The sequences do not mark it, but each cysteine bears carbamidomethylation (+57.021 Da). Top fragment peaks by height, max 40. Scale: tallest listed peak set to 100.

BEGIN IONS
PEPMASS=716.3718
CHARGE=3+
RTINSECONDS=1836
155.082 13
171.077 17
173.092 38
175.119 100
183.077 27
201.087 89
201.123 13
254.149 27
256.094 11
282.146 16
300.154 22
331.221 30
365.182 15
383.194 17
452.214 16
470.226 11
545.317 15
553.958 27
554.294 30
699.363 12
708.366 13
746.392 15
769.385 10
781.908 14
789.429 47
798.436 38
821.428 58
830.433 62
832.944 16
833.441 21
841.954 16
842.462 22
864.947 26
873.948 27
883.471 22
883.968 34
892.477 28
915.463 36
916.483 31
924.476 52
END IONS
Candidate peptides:
1. EAVTSPAGTTVAALREM[Oxidation]DRR (confidence 0.90)
Elemental formula: C87H151N29O32S
Explained intensity: 68%
Backbone bonds with an ion: 8 of 19
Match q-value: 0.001
Protein: Pyrroline-5-carboxylate reductase (proC, Q0RS26)
Protein's organism: Frankia alni
Neutral mass: 2146.094 Da
Order not fixed by the main ion series: E1-A2, G8-D18
Peaks accounted for: a2 173.092; y1 175.119; b2-18 183.077; b2 201.087; int VT 201.123; b3-18 282.146; b3 300.154; y2 331.221; b4-18 383.194; b5-18 470.226; y13^2+ 746.392; b16-17^2+ 769.385; y14^2+ 781.908; y15-64^2+ 798.436; y15-18^2+ 821.428; y15^2+ 830.433; y16-64^2+ 841.954; y16-64^2+ isotope 842.462; y16-18^2+ 864.947; y16^2+ 873.948; y17-64^2+ 892.477; y17-18^2+ 915.463; y17^2+ 924.476

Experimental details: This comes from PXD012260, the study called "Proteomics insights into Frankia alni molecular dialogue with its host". Origin (species): Frankia alni ACN14a. Experimental condition: strain: ACN14a. Protease used: trypsin. Mass spectrometer: Q Exactive.